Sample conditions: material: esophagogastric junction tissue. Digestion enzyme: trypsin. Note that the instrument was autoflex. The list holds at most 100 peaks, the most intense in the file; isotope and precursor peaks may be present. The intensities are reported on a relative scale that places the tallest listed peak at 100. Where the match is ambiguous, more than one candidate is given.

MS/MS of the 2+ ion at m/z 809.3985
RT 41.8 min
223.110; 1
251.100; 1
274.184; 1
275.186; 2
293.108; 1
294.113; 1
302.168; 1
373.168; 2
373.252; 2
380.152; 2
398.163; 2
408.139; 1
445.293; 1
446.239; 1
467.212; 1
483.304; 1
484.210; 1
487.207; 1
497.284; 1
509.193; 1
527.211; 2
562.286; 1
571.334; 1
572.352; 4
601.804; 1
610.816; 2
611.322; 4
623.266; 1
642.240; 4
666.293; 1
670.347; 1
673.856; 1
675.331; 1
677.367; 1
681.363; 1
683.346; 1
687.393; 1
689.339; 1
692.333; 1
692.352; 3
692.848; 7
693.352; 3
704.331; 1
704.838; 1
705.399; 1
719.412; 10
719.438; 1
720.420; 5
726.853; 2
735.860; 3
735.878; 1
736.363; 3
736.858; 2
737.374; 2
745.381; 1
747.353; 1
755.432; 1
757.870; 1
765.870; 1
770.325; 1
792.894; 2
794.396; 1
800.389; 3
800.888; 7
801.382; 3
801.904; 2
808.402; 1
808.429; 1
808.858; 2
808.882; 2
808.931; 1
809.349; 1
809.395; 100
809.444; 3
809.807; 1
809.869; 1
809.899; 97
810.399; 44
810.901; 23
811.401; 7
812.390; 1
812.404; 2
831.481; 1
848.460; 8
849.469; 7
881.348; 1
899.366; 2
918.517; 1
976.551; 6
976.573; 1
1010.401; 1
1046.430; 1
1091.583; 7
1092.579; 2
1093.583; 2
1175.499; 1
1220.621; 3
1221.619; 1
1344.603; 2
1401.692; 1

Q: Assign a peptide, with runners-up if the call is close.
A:
  FSYEDKEFQAVVR | almost certain

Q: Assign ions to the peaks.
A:
parent^2	809.395
y6	719.412
y7	848.460
parent-NH3^2	800.888
y9	1091.583
y7 13C	849.469
y8	976.551
y6 13C	720.420
y5	572.352
b5	642.240
y11^2	692.352
y12^2	735.860
parent-H2O^2	800.389
y12^2 13C	736.363
y10	1220.621
y3	373.252
b4	527.211
y12-H2O^2	726.853
y9 13C	1092.579
y10^2	610.816
y12^2 13C2	736.858
b3	398.163
b3-H2O	380.152
y9 13C2	1093.583
b7	899.366
b11	1344.603
int(EDK)	373.168
b10^2	623.266
b6	770.325
b8	1046.430
int(YED)	408.139
y11-H2O^2	683.346
b4-H2O	509.193
b7-H2O	881.348
y2	274.184
y10 13C	1221.619
int(FQAV)	446.239
y10-H2O^2	601.804
int(SY)	251.100